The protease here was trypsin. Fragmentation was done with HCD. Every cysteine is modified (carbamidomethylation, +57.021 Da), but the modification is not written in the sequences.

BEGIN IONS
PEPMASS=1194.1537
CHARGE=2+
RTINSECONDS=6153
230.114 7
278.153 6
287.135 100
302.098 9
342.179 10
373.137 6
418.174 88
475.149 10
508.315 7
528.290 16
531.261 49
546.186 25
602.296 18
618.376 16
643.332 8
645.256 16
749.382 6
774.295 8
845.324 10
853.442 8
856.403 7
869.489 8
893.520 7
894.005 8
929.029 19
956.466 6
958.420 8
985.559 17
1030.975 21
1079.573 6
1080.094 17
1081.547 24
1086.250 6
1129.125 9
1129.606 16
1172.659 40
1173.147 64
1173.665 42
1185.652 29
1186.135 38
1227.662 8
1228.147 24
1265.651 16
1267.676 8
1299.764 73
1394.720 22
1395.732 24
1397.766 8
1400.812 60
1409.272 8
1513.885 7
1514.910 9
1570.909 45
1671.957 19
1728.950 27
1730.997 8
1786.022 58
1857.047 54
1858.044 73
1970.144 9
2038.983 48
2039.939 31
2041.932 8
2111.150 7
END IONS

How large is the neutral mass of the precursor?
2386.293 Da, the result of (m/z minus 1.00728) times 2.

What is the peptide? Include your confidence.
[Carbamyl]-SVGMIAGGTGITPMLQVIRAIMK (very strong)

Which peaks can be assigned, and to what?
230.114 b2+, 278.153 y2+, 287.135 b3+, 418.174 b4+, 531.261 b5+, 602.296 b6+, 618.376 y5+, 856.403 b10-H2O+, 893.520 y17++, 929.029 y18++, 985.559 y19++, 1129.125 y22++, 1185.652 precursor-NH3++, 1299.764 y11+, 1400.812 y12+, 1513.885 y13+, 1570.909 y14+, 1671.957 y15+, 1786.022 y17+, 1857.047 y18+, 1858.044 y18+ 13C, 1970.144 y19+

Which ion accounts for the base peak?
What appears at m/z 287.135 is b3+, namely the first 3 residues (SVG), charge 1+.

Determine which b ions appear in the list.
b2, b3, b4, b5 and b6.

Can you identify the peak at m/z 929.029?
m/z 929.029: y18++, the last 18 residues (AGGTGITPMLQVIRAIMK), charge 2+.

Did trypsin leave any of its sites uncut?
1 skipped, after R19.